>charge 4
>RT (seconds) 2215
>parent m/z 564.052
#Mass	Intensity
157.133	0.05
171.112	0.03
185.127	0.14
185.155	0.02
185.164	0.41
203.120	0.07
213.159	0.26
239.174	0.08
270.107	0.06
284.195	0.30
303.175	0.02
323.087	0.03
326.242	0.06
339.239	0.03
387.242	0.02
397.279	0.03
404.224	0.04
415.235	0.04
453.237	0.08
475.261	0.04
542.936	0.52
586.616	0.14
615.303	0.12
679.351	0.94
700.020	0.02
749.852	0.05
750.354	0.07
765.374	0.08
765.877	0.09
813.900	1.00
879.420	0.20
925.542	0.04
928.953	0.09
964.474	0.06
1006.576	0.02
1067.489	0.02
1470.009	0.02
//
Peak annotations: y12++ 679.351, y12+++ 453.237, y14++ +GD 765.374, y15++ +P 813.900, y15+++ 542.936, y16++ +M 879.420, y16+++ 586.616, y17++ +V 928.953, y18++ +A 964.474, b2 +IV 213.159, b3 +L 326.242, b4 +A 397.279, a2 185.164, int LA-CO 157.133, int AV 171.112, int LA 185.127, int PGD 270.107, int VLA 284.195, int LAVM 415.235, y14++ M+1 765.877
Plausible peptides:
  IVLAVMPGDPGRDAAVEQMRK	good, 90%
Formula: C96H165N29O29S2
Intensity explained: 87%
Taxon: Mycolicibacterium smegmatis
Precursor neutral mass: 2252.179 Da
Order not shown by the fragments: I1-V2, G8-D9, P10-K21

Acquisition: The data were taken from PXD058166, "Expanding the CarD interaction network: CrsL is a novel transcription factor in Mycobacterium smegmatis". Sample: Mycolicibacterium smegmatis. Experimental condition: material: cells; genotype: ApeB-FLAG; treatment: anhydrotetracycline induction; dose: 10 ng/mL anhydrotetracycline; time: stationary phase (24 h); medium: Middlebrook 7H9 with 0.2% glycerol and 0.05% Tween 80; extract: anti-FLAG immunoprecipitation eluate. Digestion: trypsin. Peptides were fragmented with HCD and the spectra were recorded on Orbitrap Fusion Lumos.